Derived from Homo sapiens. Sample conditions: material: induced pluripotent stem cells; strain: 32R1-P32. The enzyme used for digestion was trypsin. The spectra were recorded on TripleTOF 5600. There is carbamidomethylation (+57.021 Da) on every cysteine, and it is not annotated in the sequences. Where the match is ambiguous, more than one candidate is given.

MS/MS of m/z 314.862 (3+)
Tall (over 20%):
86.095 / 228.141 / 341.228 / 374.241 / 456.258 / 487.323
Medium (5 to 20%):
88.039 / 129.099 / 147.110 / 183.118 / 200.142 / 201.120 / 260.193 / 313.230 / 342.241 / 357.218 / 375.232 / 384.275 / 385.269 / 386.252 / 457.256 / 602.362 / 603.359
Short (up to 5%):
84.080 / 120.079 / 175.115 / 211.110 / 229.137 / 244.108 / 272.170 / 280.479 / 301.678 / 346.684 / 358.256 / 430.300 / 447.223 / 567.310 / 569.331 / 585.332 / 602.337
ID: RALDLNLK 99%
Modified residues: none
Backbone bonds with an ion: 6 of 7
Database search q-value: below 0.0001
Protein's organism: Homo sapiens
Precursor neutral mass: 941.564 Da
Order not shown by the fragments: R1-A2
Fragment assignments: {"b4": 456.26, "b2": 228.14, "b3": 341.23, "y4": 487.32, "y3": 374.24, "Imm-L/I": 86.10, "y2": 260.19, "a3": 313.23, "y5": 602.36, "y3-NH3": 357.22, "y1": 147.11, "Imm-D": 88.04, "Imm-K-NH3": 84.08, "b5": 569.33, "y5^2": 301.68, "y5-NH3": 585.33}